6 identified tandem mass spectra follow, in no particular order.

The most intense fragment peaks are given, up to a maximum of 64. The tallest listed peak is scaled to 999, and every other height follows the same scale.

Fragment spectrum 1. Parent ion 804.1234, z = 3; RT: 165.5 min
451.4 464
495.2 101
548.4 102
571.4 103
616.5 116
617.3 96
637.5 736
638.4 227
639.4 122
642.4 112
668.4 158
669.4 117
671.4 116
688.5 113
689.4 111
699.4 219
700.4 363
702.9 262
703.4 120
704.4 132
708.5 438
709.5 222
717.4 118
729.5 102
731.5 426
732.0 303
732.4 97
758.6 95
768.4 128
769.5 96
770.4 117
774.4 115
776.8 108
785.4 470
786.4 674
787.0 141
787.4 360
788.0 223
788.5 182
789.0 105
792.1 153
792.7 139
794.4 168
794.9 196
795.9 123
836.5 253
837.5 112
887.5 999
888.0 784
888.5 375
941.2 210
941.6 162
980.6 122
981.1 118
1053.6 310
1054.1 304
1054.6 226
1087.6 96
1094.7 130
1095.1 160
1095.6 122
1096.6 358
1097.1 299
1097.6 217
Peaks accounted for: 451.4 = y1 | 616.5 = b3 | 637.5 = y2 | 638.4 = y2 iso1 | 702.9 = b10++ | 708.5 = y3 | 709.5 = y3 iso1 | 729.5 = b4 | 731.5 = b11++ | 788.0 = b12++ | 836.5 = y4 | 837.5 = y4 iso1 | 887.5 = b14++ | 941.6 = b6-NH3 | 980.6 = b15++ | 1087.6 = b7
Match: (+304.21)-VVLLTQEMDAGLQAWK(+304.21) [90%]

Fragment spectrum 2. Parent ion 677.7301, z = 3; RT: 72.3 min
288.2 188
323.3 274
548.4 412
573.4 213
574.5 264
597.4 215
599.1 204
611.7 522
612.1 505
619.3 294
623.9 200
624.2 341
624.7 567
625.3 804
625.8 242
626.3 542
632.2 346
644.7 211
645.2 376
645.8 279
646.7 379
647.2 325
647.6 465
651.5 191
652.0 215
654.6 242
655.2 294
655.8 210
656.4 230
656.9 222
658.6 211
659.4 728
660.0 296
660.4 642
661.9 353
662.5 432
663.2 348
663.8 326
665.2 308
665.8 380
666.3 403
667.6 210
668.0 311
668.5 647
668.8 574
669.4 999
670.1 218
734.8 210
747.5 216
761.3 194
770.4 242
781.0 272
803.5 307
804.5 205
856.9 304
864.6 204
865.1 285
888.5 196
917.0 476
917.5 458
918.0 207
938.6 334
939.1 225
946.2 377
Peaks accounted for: 574.5 = b3 | 651.5 = y9++ | 856.9 = b12++ | 888.5 = y4 or b7 | 938.6 = b13++
Match: (+304.21)-VVAGVASALAHK(+304.21)YH [90%]

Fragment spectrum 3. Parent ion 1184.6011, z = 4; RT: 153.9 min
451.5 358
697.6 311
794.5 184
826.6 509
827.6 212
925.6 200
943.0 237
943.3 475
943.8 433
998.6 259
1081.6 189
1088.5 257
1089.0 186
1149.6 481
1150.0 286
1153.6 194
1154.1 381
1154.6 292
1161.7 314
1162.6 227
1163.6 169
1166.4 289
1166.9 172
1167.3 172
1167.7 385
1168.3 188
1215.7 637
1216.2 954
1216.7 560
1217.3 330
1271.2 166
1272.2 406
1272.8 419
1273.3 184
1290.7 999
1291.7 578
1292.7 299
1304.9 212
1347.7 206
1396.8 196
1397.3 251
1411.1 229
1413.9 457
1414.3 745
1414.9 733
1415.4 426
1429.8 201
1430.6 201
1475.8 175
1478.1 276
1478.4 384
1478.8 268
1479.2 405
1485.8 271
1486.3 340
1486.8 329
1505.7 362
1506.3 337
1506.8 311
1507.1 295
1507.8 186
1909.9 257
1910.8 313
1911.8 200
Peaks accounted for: 451.5 = y1 | 697.6 = y3 | 794.5 = b4 | 826.6 = y4 | 827.6 = y4 iso1 | 925.6 = y5 | 943.3 = y19+++ | 998.6 = b6 | 1149.6 = y24+++ | 1153.6 = b17++ | 1161.7 = b7 | 1162.6 = b7 iso1 | 1167.7 = y7 | 1215.7 = y15++ | 1272.2 = y16++ | 1290.7 = b8 | 1291.7 = b8 iso1 | 1413.9 = y19++ | 1478.4 = y20++ | 1909.9 = b13 | 1910.8 = b13 iso1
Match: (+304.21)-M(+15.99)NEVGFYEPFMDEPSVIPNK(+304.21)PYTEEELVEFVK(+304.21) [90%]

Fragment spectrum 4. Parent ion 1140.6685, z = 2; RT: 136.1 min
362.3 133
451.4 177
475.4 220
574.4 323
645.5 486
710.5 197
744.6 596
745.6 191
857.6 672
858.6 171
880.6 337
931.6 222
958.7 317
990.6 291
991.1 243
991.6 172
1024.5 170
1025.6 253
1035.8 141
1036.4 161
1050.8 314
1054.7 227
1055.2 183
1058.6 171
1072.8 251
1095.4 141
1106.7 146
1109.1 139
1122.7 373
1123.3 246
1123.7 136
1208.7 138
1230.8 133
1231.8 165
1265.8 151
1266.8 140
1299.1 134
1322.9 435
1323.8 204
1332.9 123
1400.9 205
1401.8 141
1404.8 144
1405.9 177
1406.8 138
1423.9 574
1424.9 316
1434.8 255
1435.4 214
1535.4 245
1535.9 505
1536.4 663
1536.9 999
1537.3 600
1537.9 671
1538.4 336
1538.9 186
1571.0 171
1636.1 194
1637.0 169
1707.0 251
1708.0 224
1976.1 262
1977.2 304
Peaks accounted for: 362.3 = b1 | 451.4 = y1 | 475.4 = b2 | 574.4 = b3 | 645.5 = b4 | 710.5 = y4 | 744.6 = b5 | 745.6 = b5 iso1 | 857.6 = b6 | 858.6 = b6 iso1 | 880.6 = y6 | 958.7 = b7 | 1050.8 = y8 | 1054.7 = b9-H2O | 1072.8 = b9 | 1208.7 = y10 | 1230.8 = b11 | 1265.8 = y11 | 1266.8 = y11 iso1 | 1322.9 = y12 | 1323.8 = y12 iso1 | 1400.9 = b13 | 1401.8 = b13 iso1 | 1405.9 = y13-H2O | 1423.9 = y13 | 1424.9 = y13 iso1 | 1536.9 = y14 | 1571.0 = b15 | 1636.1 = y15 | 1637.0 = y15 iso1 | 1707.0 = y16 | 1708.0 = y16 iso1
Match: (+304.21)-GLVAVITGGASGLGLSTAK(+304.21) [99%]

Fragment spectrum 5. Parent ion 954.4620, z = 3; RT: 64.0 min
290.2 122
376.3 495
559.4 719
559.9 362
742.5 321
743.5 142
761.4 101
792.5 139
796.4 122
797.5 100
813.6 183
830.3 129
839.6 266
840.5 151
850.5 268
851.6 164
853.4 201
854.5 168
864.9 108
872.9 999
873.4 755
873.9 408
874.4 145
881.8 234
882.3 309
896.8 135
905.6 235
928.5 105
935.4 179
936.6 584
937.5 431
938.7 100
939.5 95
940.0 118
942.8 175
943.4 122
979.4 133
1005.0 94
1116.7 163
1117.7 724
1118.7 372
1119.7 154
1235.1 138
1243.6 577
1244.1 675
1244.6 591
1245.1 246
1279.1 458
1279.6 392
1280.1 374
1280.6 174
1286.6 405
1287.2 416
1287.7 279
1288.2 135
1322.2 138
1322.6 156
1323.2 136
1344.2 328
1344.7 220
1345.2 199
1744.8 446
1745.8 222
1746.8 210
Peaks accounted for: 290.2 = y2 | 376.3 = b1 | 559.4 = b5++ | 796.4 = y7 | 853.4 = y8 | 872.9 = y19++ | 896.8 = b23+++ | 905.6 = b3 | 940.0 = b15++ | 1005.0 = b16++ | 1117.7 = b5 | 1118.7 = b5 iso1 | 1243.6 = y23++ | 1286.6 = b22++ | 1322.6 = y13 | 1344.2 = b23++ | 1744.8 = y19 | 1745.8 = y19 iso1
Match: (+304.21)-APK(+304.21)PDGPGGGPGGSHMGGNYGDDR [90%]

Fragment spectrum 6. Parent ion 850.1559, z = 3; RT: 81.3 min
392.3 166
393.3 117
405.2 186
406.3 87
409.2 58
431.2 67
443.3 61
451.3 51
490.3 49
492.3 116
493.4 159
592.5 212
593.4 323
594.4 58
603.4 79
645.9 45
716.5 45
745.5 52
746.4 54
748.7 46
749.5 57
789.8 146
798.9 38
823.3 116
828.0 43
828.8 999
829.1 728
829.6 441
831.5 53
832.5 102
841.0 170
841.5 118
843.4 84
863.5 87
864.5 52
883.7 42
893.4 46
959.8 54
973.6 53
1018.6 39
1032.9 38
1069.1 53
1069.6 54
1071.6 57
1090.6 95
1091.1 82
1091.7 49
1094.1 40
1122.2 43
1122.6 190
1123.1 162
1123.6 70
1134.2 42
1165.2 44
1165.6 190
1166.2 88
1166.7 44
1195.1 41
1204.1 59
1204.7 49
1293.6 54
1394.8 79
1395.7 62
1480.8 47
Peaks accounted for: 451.3 = y1 | 490.3 = b2 | 492.3 = y8+++ | 603.4 = b3 | 716.5 = b4 | 843.4 = y10++ | 863.5 = b5 | 864.5 = b5 iso1 | 883.7 = y2 | 973.6 = y12++ | 1094.1 = y14++
Match: (+304.21)-GQILM(+15.99)PNIGYGSNK(+304.21)K(+304.21) [90%]

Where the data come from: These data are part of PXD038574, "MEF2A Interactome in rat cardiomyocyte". The sample originates from Rattus norvegicus. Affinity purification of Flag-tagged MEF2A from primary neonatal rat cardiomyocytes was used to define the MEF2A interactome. Recorded for this sample: strain: Sprague Dawley; material: primary neonatal cardiomyocytes; treatment: anti-Flag immunoprecipitation; medium: DMEM/F12 with 10% fetal bovine serum; mixed conditions: 3 Flag-MEF2A transfected and 3 non-transfected control IPs. Digested with trypsin. Data were collected with CID fragmentation on Orbitrap Fusion. The fragment scans are low resolution (about ±0.5 m/z).